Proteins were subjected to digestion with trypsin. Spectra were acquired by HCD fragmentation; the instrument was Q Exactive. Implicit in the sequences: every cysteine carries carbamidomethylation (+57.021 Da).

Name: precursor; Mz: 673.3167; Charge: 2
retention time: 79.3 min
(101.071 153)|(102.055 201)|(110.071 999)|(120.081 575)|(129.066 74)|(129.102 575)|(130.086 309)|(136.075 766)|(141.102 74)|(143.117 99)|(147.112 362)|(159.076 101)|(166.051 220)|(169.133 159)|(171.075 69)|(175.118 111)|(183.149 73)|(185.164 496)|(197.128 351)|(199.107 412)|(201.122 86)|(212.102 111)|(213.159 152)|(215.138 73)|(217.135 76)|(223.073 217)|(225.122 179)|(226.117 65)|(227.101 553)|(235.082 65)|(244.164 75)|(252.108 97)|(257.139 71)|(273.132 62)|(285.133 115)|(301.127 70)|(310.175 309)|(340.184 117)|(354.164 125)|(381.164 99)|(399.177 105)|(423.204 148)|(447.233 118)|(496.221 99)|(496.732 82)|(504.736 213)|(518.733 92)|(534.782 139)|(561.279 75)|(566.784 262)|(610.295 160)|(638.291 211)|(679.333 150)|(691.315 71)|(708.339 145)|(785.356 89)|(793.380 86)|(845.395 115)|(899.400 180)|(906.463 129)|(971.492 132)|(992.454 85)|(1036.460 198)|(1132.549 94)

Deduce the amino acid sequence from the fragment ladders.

The neutral mass calculated from the precursor m/z 673.3167 and charge 2+ is 1344.619 Da.

The y series is read from the C-terminus and starts from water plus a proton (19.018):
y1 147.112: +128.094 = K
y2 310.175: +163.063 = Y
y3 447.233: +137.058 = H
y4 561.279: +114.046 = N
y5 708.339: +147.060 = F
y6 845.395: +137.056 = H
From the last y ion to the whole peptide (MH+): 500.23 = a stretch of undetermined residues

b ladder as read from the N-terminus, with a proton (1.007) as the base:
b(n) 225.122: +224.115 = a stretch of undetermined residues
b(n) 354.164: +129.042 = E
b(n) 638.291: +284.127 = possibly F + H (order not shown)
b(n) 785.356: +147.065 = F
b(n) 899.400: +114.044 = N
b(n) 1036.460: +137.060 = H
The last b ion falls 291.16 short of MH+ minus water, which corresponds to possibly K + Y (order not shown)

Given the precursor mass, the b ion at 354.164 and the y ion at 845.395 break bonds that are 147.07 apart: F

What the steps support is [gap 224.115]EFHFNHYK; they leave the rest open.

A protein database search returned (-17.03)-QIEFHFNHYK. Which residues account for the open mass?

(-17.03)-QI weighs 224.116, for the gap of 224.115.
Total: 1344.625 Da calculated, 1344.619 Da from the precursor.

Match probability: 0.99
Annotation:
101.07  Imm-Q
102.06  Imm-E
110.07  Imm-H
120.08  Imm-F
129.10  y_1-H2O
130.09  y_1-NH3
136.08  Imm-Y
147.11  y_1
197.13  a_2
225.12  b_2
252.11  internal-NH
257.14  internal-FH-CO
273.13  internal-HY-CO
285.13  internal-FH
301.13  internal-HY
310.18  y_2
354.16  b_3
399.18  internal-HFN
423.20  y_6(2+)
447.23  y_3
496.73  y_7(2+)
518.73  b_8(2+)
561.28  y_4
610.30  a_5
638.29  b_5
691.32  y_5-NH3
708.34  y_5
785.36  b_6
845.40  y_6
899.40  b_7
1036.46  b_8